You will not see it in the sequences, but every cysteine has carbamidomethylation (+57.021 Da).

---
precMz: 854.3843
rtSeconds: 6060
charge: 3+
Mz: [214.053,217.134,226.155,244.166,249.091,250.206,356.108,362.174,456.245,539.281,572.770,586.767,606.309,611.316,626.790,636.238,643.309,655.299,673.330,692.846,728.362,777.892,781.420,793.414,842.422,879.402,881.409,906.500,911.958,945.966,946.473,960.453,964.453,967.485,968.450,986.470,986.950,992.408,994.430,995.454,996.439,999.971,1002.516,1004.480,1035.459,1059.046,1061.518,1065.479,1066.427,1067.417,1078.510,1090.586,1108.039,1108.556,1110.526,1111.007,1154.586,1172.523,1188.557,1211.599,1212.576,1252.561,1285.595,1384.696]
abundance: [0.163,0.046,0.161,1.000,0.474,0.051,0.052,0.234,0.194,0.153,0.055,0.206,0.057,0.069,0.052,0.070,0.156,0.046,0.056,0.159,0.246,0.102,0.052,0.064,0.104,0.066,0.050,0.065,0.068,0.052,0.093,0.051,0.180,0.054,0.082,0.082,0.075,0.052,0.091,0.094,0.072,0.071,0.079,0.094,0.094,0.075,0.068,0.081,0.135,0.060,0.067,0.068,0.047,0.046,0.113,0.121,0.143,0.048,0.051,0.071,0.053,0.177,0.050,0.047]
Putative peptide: TM[+15.9949]IIS[+79.9663]PERLDPFADGGKT[+79.9663]PDPK (strong, 90%)
Molecular formula: C105H171N27O41P2S; Calculated monoisotopic mass: 2560.1322 Da; Error: -0.4 ppm; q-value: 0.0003; Protein: Splicing factor 3B subunit 1 (SF3B1, O75533); Location: 125-146; Organism: Homo sapiens; Measured neutral mass: 2560.131 Da; Order not fixed by the main ion series: T1-M2, I4-S5, P6-D10, P11-F12, G15-T18, P19-D20, P21-K22
Peak identities: 226.16 = y2-H2O, 244.17 = y2, 249.09 = b2, 362.17 = b3, 456.25 = y4, 539.28 = y5-H3PO4, 606.31 = y12-H3PO4++, 611.32 = int PERLD, 626.79 = b10++, 655.30 = y12++, 781.42 = y8-H3PO4, 879.40 = y8, 960.45 = y17++, 967.49 = y10-H3PO4, 994.43 = y9, 1004.48 = b18-H3PO4++, 1065.48 = y10, 1108.04 = y20-H3PO4++, 1110.53 = b20-H3PO4++, 1154.59 = b10-H3PO4, 1211.60 = y12-H3PO4, 1252.56 = b10

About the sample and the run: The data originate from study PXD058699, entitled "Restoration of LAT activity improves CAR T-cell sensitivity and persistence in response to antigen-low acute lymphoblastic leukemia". The sample comes from Homo sapiens. Recorded for this sample: strain: Jurkat (CD22BBz CAR clone) co-incubated with NALM6; material: cells; time: 15 min co-incubation; extract: phosphopeptides (TiO2 and Fe-NTA enrichment); fraction: high pH fraction 5. Cleavage enzyme: trypsin. MS2 spectra: HCD, acquired on Q Exactive HF-X.